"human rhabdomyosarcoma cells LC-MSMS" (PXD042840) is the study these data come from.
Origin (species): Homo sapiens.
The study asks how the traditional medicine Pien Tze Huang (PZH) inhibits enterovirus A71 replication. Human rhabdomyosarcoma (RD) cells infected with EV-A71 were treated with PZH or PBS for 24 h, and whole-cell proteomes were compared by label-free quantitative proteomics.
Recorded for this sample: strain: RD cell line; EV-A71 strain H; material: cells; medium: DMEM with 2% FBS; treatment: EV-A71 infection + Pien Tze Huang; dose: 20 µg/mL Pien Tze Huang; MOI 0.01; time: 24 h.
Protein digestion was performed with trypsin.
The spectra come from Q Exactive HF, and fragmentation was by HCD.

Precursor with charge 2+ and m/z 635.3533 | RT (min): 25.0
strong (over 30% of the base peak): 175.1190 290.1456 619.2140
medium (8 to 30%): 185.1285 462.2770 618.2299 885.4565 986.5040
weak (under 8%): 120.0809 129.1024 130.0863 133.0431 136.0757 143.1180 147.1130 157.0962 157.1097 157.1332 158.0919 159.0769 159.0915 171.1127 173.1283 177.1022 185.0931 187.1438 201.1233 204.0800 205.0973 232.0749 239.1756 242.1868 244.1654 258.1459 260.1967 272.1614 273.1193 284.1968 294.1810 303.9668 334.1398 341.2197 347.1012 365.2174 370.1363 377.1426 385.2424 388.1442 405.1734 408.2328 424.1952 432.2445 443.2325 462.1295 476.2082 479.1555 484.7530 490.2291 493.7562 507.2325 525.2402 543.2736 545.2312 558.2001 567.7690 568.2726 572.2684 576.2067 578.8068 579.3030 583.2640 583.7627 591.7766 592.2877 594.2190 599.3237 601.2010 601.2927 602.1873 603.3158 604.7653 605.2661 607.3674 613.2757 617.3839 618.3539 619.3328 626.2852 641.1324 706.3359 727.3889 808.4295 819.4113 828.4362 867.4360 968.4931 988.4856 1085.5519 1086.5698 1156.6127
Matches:
1. IAVTGTGAHPAFK [99%]
Precursor mass error: +3.4 ppm | Explained intensity: 22% | Backbone bonds with an ion: 11 of 12 | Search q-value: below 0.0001 | From protein: Glutathione peroxidase 7 (GPX7, Q96SL4) | Location: 118-130 | Neutral mass: 1268.692 Da
Fragment assignments: 120.0809 -> imm(F) | 129.1024 -> y1-H2O | 130.0863 -> y1-NH3 | 147.1130 -> y1 | 157.1332 -> a2 | 185.1285 -> b2 | 258.1459 -> internal VTG | 272.1614 -> internal AVT | 284.1968 -> b3 | 294.1810 -> y2 | 365.2174 -> y3 | 385.2424 -> b4 | 443.2325 -> y9^2 | 484.7530 -> y10-H2O^2 | 493.7562 -> y10^2 | 578.8068 -> y12^2 | 579.3030 -> y12^2 13C | 599.3237 -> y5 | 727.3889 -> y7 | 808.4295 -> b9 | 828.4362 -> y8 | 885.4565 -> y9 | 968.4931 -> y10-H2O | 986.5040 -> y10 | 1156.6127 -> y12